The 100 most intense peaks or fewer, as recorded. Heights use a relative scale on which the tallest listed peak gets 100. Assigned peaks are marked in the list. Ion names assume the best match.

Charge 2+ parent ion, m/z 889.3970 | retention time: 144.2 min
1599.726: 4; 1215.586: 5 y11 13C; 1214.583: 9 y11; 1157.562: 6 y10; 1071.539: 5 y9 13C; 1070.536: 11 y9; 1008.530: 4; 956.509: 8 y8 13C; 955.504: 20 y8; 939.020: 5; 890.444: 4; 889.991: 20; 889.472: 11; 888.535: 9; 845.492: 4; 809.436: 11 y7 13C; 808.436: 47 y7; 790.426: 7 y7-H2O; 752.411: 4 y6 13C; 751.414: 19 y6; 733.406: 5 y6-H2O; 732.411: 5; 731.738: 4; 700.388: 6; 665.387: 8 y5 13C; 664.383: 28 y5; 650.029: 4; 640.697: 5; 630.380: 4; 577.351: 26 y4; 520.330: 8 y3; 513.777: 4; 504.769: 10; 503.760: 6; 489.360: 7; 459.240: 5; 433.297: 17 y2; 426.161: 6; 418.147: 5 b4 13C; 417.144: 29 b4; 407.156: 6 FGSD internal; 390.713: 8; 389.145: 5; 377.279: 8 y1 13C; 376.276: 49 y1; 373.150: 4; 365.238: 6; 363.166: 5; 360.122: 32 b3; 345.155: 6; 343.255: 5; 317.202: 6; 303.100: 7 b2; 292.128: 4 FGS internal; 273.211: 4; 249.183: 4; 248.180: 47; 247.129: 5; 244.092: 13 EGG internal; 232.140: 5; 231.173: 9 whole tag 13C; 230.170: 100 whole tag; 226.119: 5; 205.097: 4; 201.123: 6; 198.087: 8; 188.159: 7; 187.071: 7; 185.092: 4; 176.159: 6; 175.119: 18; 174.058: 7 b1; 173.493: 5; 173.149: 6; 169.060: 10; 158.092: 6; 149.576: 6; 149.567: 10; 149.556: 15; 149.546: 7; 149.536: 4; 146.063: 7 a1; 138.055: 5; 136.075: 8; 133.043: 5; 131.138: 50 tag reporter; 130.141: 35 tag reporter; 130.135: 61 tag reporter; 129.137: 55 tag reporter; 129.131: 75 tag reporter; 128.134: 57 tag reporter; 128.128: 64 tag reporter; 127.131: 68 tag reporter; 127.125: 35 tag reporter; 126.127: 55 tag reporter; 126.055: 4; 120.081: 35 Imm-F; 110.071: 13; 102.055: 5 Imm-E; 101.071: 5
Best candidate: (ac)-MEGGFGSDFGSSGSGK(tmt) - 99%
Elemental formula: C72[13C]4H113N18[15N]O28S; Monoisotopic mass: 1776.7828 Da; Error: -1.9 ppm; Share of listed intensity explained: 73%; Bond coverage: 15 of 15; Protein: Translocase of inner mitochondrial membrane 13 (TIMM13, A0A4X1VTJ6)

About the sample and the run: Biological source: Sus scrofa domesticus. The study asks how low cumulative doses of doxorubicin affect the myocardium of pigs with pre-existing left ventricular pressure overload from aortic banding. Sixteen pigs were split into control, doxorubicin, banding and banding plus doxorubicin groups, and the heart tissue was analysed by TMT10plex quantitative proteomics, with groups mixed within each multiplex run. Experimental condition: strain: Large White; material: myocardial tissue. Proteolysis: trypsin. The mass spectrometer used was Orbitrap Fusion, with HCD as the fragmentation method.